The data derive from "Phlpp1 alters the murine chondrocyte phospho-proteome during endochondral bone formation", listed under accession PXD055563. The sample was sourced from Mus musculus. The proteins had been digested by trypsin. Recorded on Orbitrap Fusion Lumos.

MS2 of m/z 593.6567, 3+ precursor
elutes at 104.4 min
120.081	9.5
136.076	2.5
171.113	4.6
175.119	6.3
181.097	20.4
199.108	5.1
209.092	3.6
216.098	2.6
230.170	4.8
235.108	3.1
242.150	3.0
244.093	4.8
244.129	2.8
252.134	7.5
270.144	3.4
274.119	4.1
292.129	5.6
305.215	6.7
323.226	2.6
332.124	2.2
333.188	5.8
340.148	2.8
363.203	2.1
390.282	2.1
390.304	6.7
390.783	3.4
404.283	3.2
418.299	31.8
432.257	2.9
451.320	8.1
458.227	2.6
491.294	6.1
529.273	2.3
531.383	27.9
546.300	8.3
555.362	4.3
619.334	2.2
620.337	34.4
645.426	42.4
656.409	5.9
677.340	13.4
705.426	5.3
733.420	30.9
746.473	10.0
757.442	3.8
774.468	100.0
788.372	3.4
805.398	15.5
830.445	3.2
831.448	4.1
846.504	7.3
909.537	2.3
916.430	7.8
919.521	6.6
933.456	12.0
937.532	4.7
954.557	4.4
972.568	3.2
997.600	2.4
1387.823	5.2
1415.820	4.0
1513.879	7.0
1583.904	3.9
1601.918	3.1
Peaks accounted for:
175.119 y1
333.188 y3
432.257 y4
546.300 y5
677.340 y6
805.398 y7
933.456 y8
491.294 b1
620.337 b2
733.420 b3
846.504 b4
529.273 y5-NH3
788.372 y7-NH3
916.430 y8-NH3
458.227 y8-H2O++
705.426 a3
305.215 cleaved tag
ID: [TMTpro]-WELLQQMNVGTR (confident)
Mods: a TMTpro tag on the N-terminus
Calculated mass: 1777.9470 Da
Share of listed intensity explained: 30%
Bonds covered: 10 of 11
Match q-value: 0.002
Protein's organism: Homo sapiens
Precursor neutral mass: 1777.948 Da
Residues the ladder does not order: G10-T11